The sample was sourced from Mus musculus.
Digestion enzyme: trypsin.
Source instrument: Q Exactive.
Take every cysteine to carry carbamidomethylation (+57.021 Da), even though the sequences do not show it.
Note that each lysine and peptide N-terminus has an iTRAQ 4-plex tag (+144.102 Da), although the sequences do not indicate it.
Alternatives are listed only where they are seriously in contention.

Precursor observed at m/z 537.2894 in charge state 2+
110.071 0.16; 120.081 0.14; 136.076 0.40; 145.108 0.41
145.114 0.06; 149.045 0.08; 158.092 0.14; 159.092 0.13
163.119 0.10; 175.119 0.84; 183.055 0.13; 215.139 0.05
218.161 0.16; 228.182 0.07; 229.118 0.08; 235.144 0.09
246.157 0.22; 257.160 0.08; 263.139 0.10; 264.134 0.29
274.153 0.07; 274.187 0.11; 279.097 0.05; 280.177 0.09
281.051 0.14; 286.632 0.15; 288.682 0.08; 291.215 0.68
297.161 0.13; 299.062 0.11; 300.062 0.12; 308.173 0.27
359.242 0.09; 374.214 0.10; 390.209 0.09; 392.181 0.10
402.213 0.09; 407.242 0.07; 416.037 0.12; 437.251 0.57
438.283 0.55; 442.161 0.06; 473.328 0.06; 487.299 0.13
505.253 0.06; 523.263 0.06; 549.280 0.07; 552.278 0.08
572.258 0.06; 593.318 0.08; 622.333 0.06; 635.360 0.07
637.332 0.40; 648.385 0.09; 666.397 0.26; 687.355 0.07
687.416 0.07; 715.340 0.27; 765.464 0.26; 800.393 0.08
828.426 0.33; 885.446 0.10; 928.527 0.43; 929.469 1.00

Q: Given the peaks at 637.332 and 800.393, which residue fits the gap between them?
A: Observed 163.061, residue mass 163.063, matched to tyrosine (Y).

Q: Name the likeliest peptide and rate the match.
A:
#1 TIYDYVR, very strong

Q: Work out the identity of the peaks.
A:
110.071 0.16 [n/a]; 120.081 0.14 [n/a]; 136.076 0.40 [immonium Y]; 145.108 0.41 [intact tag]
145.114 0.06 [n/a]; 149.045 0.08 [n/a]; 158.092 0.14 [y1-NH3]; 159.092 0.13 [n/a]
163.119 0.10 [n/a]; 175.119 0.84 [y1]; 183.055 0.13 [n/a]; 215.139 0.05 [n/a]
218.161 0.16 [a1]; 228.182 0.07 [n/a]; 229.118 0.08 [n/a]; 235.144 0.09 [n/a]
246.157 0.22 [b1]; 257.160 0.08 [y2-NH3]; 263.139 0.10 [n/a]; 264.134 0.29 [n/a]
274.153 0.07 [n/a]; 274.187 0.11 [y2]; 279.097 0.05 [n/a]; 280.177 0.09 [n/a]
281.051 0.14 [n/a]; 286.632 0.15 [n/a]; 288.682 0.08 [n/a]; 291.215 0.68 [n/a]
297.161 0.13 [n/a]; 299.062 0.11 [n/a]; 300.062 0.12 [n/a]; 308.173 0.27 [n/a]
359.242 0.09 [b2]; 374.214 0.10 [n/a]; 390.209 0.09 [n/a]; 392.181 0.10 [internal-IYD]
402.213 0.09 [n/a]; 407.242 0.07 [n/a]; 416.037 0.12 [n/a]; 437.251 0.57 [y3]
438.283 0.55 [n/a]; 442.161 0.06 [internal-YDY]; 473.328 0.06 [n/a]; 487.299 0.13 [n/a]
505.253 0.06 [n/a]; 523.263 0.06 [n/a]; 549.280 0.07 [n/a]; 552.278 0.08 [y4]
572.258 0.06 [n/a]; 593.318 0.08 [n/a]; 622.333 0.06 [n/a]; 635.360 0.07 [n/a]
637.332 0.40 [b4]; 648.385 0.09 [n/a]; 666.397 0.26 [n/a]; 687.355 0.07 [n/a]
687.416 0.07 [n/a]; 715.340 0.27 [y5]; 765.464 0.26 [n/a]; 800.393 0.08 [b5]
828.426 0.33 [y6]; 885.446 0.10 [n/a]; 928.527 0.43 [n/a]; 929.469 1.00 [n/a]

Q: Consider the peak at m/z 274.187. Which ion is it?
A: The signal at m/z 274.187 corresponds to y2, namely the last 2 residues (VR), charge 1+.